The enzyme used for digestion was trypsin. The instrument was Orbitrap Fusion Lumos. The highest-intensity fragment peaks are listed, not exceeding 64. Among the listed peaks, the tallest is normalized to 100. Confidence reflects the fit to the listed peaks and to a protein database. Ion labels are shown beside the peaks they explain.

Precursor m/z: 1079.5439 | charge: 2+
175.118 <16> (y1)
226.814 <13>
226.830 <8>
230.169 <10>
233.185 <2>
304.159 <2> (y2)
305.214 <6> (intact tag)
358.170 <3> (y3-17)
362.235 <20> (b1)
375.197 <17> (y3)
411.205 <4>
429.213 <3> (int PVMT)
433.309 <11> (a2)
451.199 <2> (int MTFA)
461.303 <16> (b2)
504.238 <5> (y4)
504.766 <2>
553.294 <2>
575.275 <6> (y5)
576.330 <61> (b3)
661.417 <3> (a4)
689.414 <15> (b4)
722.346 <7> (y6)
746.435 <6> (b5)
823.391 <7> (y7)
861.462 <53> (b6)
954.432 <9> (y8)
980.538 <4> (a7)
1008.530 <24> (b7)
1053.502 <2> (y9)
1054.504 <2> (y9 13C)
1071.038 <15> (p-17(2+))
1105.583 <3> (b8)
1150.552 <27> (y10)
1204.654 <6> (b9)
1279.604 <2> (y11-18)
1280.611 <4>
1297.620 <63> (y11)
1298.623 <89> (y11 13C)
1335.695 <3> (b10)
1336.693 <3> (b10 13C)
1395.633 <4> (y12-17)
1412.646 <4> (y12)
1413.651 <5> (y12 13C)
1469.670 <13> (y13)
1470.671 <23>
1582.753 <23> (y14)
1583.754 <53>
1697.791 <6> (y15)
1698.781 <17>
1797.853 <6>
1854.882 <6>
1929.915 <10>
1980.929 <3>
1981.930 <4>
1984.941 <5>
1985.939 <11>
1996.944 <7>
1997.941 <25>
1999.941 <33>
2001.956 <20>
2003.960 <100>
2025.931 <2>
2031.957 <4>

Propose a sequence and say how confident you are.
[TMTpro]-GVDLGDFPVMTFAEAER [0.99]

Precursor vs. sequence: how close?
Compared with the calculated m/z (1079.5441), the error amounts to -0.2 ppm.

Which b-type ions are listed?
b1, b2, b3, b4, b5, b6, b7, b8, b9 and b10.